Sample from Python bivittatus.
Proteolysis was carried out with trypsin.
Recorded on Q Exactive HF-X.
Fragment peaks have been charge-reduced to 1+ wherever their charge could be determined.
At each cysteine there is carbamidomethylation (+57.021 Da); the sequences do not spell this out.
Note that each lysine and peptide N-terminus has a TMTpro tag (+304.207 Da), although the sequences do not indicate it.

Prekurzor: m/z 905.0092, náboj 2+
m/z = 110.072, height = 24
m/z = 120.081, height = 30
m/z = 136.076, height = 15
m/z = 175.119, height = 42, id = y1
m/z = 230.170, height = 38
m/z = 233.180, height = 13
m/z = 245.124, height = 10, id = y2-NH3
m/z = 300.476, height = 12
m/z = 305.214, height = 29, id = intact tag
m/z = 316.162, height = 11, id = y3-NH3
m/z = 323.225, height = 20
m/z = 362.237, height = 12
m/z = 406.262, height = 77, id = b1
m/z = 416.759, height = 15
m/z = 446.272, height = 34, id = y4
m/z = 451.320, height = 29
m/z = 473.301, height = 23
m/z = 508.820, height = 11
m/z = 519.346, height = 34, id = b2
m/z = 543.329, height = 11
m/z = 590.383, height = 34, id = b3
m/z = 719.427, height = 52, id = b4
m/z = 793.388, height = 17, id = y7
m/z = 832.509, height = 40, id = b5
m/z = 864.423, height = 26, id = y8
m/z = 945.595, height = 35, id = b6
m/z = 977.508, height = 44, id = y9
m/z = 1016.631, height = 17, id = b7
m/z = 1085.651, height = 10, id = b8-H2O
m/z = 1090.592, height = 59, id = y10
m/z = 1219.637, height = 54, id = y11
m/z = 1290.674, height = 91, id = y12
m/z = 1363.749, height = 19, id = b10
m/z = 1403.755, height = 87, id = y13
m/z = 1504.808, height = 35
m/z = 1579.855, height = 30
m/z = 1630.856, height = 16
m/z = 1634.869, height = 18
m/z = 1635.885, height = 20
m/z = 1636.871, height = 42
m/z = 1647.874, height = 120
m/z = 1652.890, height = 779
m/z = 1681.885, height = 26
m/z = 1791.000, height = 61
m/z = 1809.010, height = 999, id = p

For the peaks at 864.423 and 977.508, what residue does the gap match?
A residue mass of 113.084, that of leucine or isoleucine (L/I), matches the observed gap of 113.085.

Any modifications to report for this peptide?
No, none to report.

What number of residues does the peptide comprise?
Its length is 14 residues.

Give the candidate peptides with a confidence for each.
{"TIAEILASMEIASR": "99%"}

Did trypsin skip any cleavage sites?
None were missed.

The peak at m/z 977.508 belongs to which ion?
The identity of the m/z 977.508 peak is y9: the last 9 residues (LASMEIASR), charge 1+.

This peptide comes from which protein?
Stabilin-1-like isoform X1 (LOC103049533, A0A9F2WK09), residues 129 to 142.

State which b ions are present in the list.
b1, b2, b3, b4, b5, b6, b7 and b10.